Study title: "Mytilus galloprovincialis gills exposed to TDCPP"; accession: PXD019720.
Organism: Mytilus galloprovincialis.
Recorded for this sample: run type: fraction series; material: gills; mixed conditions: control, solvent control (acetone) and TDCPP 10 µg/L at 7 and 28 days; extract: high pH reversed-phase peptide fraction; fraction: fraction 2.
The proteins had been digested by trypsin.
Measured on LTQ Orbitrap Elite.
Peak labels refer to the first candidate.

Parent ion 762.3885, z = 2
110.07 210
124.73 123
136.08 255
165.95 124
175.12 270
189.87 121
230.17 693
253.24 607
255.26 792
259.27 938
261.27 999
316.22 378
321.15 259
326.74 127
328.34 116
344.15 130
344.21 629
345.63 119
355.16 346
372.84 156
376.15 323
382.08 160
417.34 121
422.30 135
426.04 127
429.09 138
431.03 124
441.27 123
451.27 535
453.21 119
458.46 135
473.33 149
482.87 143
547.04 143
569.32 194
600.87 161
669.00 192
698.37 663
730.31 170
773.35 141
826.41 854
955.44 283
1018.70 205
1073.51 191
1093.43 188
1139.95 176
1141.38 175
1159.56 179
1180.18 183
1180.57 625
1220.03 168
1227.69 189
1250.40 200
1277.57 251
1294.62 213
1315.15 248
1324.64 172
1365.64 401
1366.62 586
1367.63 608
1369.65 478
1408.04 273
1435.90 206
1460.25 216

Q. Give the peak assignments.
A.
ion	m/z
Imm-Y	136.08
y1+	175.12
cleaved tag	230.17
a1+	316.22
y2-NH3+	321.15
b1+	344.21
PQE internal	355.16
PYD internal	376.15
b2+	441.27
y3+	451.27
b3+	569.32
b4+	698.37
PQEPYD internal	730.31
y6+	826.41
y7+	955.44
b7+	1073.51
y9+	1180.57

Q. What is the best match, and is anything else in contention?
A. (tmt)-NPQEPYDIYR
ID confidence: 99%

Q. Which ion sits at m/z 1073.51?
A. That peak, m/z 1073.51, is b7+: the first 7 residues (NPQEPYD), charge 1+.

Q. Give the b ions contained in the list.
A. b1, b2, b3, b4 and b7.